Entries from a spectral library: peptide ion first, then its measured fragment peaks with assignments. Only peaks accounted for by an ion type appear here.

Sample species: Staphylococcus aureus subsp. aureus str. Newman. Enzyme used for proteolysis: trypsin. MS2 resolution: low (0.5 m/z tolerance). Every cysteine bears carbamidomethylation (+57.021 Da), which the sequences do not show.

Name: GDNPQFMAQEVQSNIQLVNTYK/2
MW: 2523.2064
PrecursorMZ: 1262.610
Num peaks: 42
495.31 6 b5-NH3
525.30 53 y4
624.40 26 y5
642.39 10 b6-NH3
737.41 19 y6
772.59 16 b7-H2O
773.30 9 b7-NH3
844.50 8 b8-NH3
847.56 19 y7-H2O
848.54 24 y7-NH3
865.65 32 y7
972.49 15 b9-NH3
978.74 26 y8
989.51 15 b9
1092.75 52 y9
1101.56 14 b10-NH3
1119.71 85 y19^2+
1176.75 30 y20^2+
1179.74 82 y10
1180.77 14 y10 13C
1199.67 24 b11-H2O
1217.55 71 b11
1307.79 100 y11
1317.71 16 a12
1328.67 14 b12-NH3
1345.74 31 b12
1407.02 50 y12
1517.87 5 y13-H2O
1529.77 9 b14-NH3
1535.85 91 y13
1546.79 12 b14
1641.92 11 b15-H2O
1645.92 7 y14-H2O
1646.93 14 y14-NH3
1659.79 43 b15
1664.07 39 y14
1734.91 54 y15
1787.83 7 b16
1865.98 31 y16
1883.79 6 b17-NH3
1901.05 9 b17
1983.12 8 b18-NH3
Estimated probability: 0.99